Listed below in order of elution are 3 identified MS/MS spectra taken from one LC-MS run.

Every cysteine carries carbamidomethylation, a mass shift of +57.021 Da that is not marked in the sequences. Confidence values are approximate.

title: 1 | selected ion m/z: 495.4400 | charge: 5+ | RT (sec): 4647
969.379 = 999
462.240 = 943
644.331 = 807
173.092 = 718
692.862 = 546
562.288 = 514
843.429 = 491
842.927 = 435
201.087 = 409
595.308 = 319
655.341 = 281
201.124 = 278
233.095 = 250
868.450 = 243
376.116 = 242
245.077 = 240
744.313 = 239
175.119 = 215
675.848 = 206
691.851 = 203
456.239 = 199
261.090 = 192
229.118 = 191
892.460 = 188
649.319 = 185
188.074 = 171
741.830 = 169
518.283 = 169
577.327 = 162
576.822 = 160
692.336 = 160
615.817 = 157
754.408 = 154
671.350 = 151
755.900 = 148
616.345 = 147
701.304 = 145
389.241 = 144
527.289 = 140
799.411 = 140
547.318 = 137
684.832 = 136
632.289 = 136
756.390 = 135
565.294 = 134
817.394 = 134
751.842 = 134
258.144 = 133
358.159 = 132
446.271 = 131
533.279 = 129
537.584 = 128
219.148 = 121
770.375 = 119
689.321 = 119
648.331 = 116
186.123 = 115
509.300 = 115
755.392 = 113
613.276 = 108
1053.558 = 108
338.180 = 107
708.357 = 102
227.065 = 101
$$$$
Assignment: AEMEDLVSSKDDVGKNVHELEK via the M+1 peak
Confidence in the match: good, 90%
Could also be: none in contention
Order not shown by the fragments: A1-E2, M3-E4, D5-L6, G14-K15, L20-K22
Marked peaks:
389.241,y3 +LEK
518.283,y4 +E
655.341,y5 +H
754.408,y6 +V
868.450,y7 +N
1053.558,y9 +GK
527.289,y9++
576.822,y10++ +V
691.851,y12++ +DD
755.900,y13++ +K
799.411,y14++ +S
533.279,y14+++
842.927,y15++ +S
562.288,y15+++
892.460,y16++ +V
595.308,y16+++
671.350,y18+++ +DL
201.087,b2 +AE
258.144,y2-H2O
701.304,b13-H2O++
173.092,a2
358.159,EDL internal
376.116,MED internal
577.327,y10++ isotope
843.429,y15++ isotope

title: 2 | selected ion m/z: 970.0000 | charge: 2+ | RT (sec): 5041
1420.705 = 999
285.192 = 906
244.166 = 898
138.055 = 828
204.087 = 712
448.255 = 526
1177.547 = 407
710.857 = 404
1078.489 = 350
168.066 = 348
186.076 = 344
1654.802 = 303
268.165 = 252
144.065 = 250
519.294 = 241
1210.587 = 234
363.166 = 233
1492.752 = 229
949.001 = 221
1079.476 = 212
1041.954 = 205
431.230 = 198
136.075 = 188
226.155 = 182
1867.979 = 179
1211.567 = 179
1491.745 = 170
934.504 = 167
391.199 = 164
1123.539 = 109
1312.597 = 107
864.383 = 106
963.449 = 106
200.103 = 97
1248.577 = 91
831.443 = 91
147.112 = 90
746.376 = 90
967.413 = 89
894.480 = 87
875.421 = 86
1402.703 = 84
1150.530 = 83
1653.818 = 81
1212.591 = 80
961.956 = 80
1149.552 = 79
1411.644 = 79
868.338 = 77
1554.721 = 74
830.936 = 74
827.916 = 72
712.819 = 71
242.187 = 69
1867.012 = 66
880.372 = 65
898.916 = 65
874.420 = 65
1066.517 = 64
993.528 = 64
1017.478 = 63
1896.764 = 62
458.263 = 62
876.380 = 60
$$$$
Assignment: (carb)-IKYAPISGGDHAEVDVPK
Confidence in the match: firm, 99%
Could also be: none in contention
Order not shown by the fragments: I1-K2, P5-S7, G9-V14, D15-V16
Marked peaks:
147.112,y1 +K
244.166,y2 +P
458.263,y4 +DV
1066.517,y10
1123.539,y11 +G
1420.705,y14 +PIS
710.857,y14++
1491.745,y15 +A
746.376,y15++
1654.802,y16 +Y
827.916,y16++
285.192,b2 +(carb)-IK
448.255,b3 +Y
519.294,b4 +A
226.155,y2-H2O
1402.703,y14-H2O
268.165,b2-NH3
431.230,b3-NH3
136.075,Y immonium
1492.752,y15 isotope

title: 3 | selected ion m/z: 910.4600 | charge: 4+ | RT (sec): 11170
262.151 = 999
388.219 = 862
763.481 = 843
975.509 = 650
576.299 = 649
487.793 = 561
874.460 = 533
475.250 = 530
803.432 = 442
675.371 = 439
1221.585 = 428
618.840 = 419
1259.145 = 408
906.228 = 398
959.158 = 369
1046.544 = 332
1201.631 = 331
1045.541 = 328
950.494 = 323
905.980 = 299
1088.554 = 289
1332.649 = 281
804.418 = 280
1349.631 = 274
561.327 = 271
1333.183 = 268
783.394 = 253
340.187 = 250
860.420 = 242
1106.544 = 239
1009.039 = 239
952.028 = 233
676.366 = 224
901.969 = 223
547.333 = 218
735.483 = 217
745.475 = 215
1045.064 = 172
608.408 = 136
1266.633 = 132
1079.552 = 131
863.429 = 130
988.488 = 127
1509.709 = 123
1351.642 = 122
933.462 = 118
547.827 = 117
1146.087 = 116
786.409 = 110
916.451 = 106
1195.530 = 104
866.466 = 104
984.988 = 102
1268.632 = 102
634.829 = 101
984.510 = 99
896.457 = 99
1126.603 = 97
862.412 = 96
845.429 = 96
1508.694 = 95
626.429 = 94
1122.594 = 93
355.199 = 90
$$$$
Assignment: APSVANVGSHCDLSLKIPEISIQDMTAQVTSPSGK via the M+1 peak
Confidence in the match: good, 90%
Could also be: none in contention
Order not shown by the fragments: A1-V4, A5-S9, H10-D12, L13-L15, K16-P18, I20-S21, P32-K35
Marked peaks:
388.219,y4
475.250,y5 +S
576.299,y6 +T
675.371,y7 +V
803.432,y8 +Q
874.460,y9 +A
975.509,y10 +T
1106.544,y11 +M
1221.585,y12 +D
1349.631,y13 +Q
896.457,y17++
355.199,b4
783.394,b9
1195.530,b12 +HCD
1508.694,b15 +LSL
988.488,b19++
1088.554,b21++ +IS
1266.633,b24++ +IQD
786.409,y8-NH3
1079.552,b21-H2O++
340.187,IPE internal
1509.709,b15 isotope

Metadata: Sample organism: Homo sapiens. Recorded for this sample: material: saphenous vein tissue; clinical group: normal saphenous vein; extract: 4 M guanidine hydrochloride extract. The digest was prepared with trypsin. These are HCD spectra.